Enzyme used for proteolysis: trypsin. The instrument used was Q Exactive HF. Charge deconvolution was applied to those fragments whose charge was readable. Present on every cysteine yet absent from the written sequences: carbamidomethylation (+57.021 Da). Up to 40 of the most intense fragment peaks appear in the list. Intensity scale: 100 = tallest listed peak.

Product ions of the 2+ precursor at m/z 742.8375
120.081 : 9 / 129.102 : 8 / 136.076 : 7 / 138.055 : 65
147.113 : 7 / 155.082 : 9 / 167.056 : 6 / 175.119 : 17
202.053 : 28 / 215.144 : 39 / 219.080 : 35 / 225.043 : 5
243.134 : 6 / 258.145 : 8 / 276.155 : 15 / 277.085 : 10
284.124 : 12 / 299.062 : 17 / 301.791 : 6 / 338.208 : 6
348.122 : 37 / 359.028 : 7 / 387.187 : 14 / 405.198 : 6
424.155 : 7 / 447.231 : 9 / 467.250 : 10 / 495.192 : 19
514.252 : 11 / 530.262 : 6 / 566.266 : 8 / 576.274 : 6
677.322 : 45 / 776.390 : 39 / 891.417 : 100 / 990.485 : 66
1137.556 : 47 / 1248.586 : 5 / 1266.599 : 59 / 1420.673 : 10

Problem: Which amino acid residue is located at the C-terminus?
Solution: Arginine, R.

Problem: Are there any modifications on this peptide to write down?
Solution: Yep: oxidation on M2.

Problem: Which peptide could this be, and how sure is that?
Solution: AM[+15.9949]EFVDVTESNAR
Probability correct: 0.99
Alternatives: -

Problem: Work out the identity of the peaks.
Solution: 120.081: immonium F, 155.082: b2-CH4SO, 175.119: y1, 219.080: b2, 277.085: M[+15.9949]E internal, 284.124: b3-CH4SO, 348.122: b3, 424.155: M[+15.9949]EF internal, 447.231: y4, 495.192: b4, 530.262: b5-CH4SO, 576.274: y5, 677.322: y6, 776.390: y7, 891.417: y8, 990.485: y9, 1137.556: y10, 1248.586: y11-H2O, 1266.599: y11